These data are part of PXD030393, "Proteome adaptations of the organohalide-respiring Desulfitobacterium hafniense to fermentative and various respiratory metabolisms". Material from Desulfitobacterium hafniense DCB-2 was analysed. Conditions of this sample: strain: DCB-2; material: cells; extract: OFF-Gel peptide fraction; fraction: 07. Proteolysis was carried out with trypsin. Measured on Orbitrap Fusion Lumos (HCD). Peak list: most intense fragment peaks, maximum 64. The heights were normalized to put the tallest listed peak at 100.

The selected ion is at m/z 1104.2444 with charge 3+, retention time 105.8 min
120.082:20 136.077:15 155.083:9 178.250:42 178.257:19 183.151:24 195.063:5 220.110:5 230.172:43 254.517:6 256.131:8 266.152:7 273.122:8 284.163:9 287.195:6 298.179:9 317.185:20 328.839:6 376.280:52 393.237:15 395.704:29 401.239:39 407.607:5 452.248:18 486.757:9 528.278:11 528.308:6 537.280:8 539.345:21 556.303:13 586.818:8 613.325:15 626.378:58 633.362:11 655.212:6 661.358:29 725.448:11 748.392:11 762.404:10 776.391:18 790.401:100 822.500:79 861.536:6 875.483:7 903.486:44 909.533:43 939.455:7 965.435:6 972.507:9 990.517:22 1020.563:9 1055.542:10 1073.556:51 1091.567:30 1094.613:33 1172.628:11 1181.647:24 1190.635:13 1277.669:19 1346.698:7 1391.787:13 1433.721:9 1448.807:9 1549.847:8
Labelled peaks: 376.280 y1; 539.345 y2; 626.378 y3; 725.448 y4; 822.500 y5; 909.533 y6; 1094.613 y8; 1181.647 y9; 1391.787 y11; 1448.807 y12; 1549.847 y13; 287.195 b1; 401.239 b2; 661.358 b4; 790.401 b5; 903.486 b6; 990.517 b7; 1091.567 b8; 1190.635 b9; 1277.669 b10; 1020.563 y7-17; 972.507 b7-18; 1073.556 b8-18; 1172.628 b9-18; 1346.698 b11-18; 1433.721 b12-18; 633.362 a4; 762.404 a5; 155.083 int. GP; 256.131 int. TGP; 266.152 int. SPV-18; 273.122 int. SGQ; 284.163 int. SPV; 298.179 int. PIS; 120.082 immonium F; 136.077 immonium Y; 230.172 intact tag
Plausible peptides:
1. [TMT6plex]-GNPYELSTVSSSFYTGPISGQSPVSYK[TMT6plex] [99%]
Mods: a TMT 6/10/11-plex tag on the N-terminus and a TMT 6/10/11-plex tag on K27 | Formula: C144[13C]8H230N32[15N]2O48 | Share of listed intensity explained: 73% | Backbone bonds with an ion: 20 of 26 | Protein: Tricarboxylic transport membrane protein (Dhaf_1971, B8FR96) | Position in protein: 104-130 | Observed mass: 3309.711 Da | Residues the ladder does not order: P3-Y4, S11-Y14, P17-I18, G20-Q21